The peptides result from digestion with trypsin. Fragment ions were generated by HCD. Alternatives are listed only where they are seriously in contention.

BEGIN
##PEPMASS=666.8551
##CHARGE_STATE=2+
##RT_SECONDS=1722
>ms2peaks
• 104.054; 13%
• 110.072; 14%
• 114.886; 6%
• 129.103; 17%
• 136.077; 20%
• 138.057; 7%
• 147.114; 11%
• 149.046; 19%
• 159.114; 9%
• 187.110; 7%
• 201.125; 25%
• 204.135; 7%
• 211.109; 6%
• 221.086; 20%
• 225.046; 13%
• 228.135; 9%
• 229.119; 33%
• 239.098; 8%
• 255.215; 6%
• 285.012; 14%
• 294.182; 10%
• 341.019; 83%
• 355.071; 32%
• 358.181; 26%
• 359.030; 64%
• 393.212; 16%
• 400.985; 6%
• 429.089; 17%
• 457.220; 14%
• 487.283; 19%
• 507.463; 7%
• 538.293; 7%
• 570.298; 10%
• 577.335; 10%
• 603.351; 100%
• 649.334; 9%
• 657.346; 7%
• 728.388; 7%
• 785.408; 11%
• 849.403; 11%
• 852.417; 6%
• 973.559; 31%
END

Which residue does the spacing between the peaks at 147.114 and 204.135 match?
Peak-to-peak difference 57.021; matches glycine (G), residue mass 57.021.

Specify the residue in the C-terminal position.
Lysine, K.

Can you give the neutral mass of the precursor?
Taking the proton mass 1.00728 off the m/z and then multiplying by 2 gives 1331.696 Da.

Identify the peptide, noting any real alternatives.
{"DLMPGNKPYIGK": 0.99}

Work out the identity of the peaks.
- y1, 147.114
- y2, 204.135
- y5, 577.335
- y9, 973.559
- y9^2+, 487.283
- b2, 229.119
- b4, 457.220
- y1-H2O, 129.103
- y2-NH3, 187.110
- b2-H2O, 211.109
- a2, 201.125
- immonium M, 104.054
- immonium Y, 136.077

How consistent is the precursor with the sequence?
From the calculated m/z, 666.8527, an error of +3.7 ppm follows.

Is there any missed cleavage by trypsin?
None present.